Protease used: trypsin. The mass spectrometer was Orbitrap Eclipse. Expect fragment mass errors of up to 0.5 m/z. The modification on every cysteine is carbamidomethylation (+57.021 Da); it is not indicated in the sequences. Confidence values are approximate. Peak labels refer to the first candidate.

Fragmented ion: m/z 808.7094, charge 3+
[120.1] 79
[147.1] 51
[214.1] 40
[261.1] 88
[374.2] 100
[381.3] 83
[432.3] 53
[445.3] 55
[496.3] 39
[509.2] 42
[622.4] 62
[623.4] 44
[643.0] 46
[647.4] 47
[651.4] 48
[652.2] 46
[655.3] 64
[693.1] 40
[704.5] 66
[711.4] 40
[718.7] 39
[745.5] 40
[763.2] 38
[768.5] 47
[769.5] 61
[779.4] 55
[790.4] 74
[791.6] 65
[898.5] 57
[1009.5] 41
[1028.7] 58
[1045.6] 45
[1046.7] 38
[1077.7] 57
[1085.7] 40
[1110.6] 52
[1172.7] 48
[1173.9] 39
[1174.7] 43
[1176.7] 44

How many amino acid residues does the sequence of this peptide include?
19 residues.

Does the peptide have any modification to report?
Yes, list oxidation on M2 and oxidation on M12.

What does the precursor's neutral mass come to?
2423.106 Da, obtained as 3 × (m/z − 1.00728).

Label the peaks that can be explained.
immonium F at 120.1, y1 at 147.1, y3 at 381.3, y4 at 509.2, y5 at 622.4, b5 at 651.4, y6 at 769.5, b6 at 779.4, y7 at 898.5, b8 at 1009.5, y8 at 1045.6, y9 at 1174.7

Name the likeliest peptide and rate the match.
FM(ox)ENLQTEIQEM(ox)EFLQFSK - near certain

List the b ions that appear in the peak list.
b5, b6 and b8.